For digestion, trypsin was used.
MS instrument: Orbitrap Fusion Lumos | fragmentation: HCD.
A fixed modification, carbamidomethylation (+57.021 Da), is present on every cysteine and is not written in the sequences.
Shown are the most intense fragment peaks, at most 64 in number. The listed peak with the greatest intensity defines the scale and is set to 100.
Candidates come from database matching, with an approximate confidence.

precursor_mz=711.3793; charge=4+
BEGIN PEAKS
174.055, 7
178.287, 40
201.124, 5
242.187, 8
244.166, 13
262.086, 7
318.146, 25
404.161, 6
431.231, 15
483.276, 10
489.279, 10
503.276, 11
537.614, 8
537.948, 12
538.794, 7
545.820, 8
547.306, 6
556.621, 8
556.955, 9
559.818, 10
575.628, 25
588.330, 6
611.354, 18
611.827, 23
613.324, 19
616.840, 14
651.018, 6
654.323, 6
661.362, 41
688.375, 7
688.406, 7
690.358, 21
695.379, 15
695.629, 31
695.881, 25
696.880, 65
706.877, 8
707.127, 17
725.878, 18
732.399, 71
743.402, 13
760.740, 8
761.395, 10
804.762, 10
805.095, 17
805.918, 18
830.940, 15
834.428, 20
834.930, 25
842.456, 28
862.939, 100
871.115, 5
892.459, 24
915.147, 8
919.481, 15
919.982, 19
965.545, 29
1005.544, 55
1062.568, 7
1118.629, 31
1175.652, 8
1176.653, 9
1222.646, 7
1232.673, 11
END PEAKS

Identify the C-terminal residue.
The residue is lysine (K).

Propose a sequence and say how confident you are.
VW(diox)IFKGEILGGM(ox)AAVEQPEKPAAQPK (very likely, 90%)

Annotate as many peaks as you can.
y2 244.166; int. GGM(ox) 262.086; b2 318.146; b3 431.231; y9^2 483.276; b8^2 503.276; y15^3 537.614; y15^3 iso1 537.948; y10-17^2 538.794; y10^2 547.306; y16^3 556.621; y16^3 iso1 556.955; b9^2 559.818; y17^3 575.628; b10^2 588.330; y6 611.354; y11^2 611.827; y18^3 613.324; b11^2 616.840; y19^3 651.018; y12^2 661.362; b12^2 690.358; precursor-64^4 695.379; precursor-64^4 iso1 695.629; precursor-64^4 iso2 695.881; y13^2 696.880; precursor-18^4 706.877; precursor-17^4 707.127; b13^2 725.878; y14^2 732.399; b14^2 761.395; y23^3 804.762; y23^3 iso1 805.095; y15^2 805.918; y17-64^2 830.940; y16^2 834.428; y16^2 iso1 834.930; y24^3 842.456; y17^2 862.939; b7 892.459; y25^3 915.147; y18^2 919.481; y18^2 iso1 919.982; y9 965.545; b8 1005.544; b9 1118.629; b10 1175.652; b10 iso1 1176.653; y11 1222.646; b11 1232.673

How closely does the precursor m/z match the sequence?
Calculated m/z 711.3757 implies an error of +5.1 ppm.

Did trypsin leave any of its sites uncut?
1 altogether: after K5.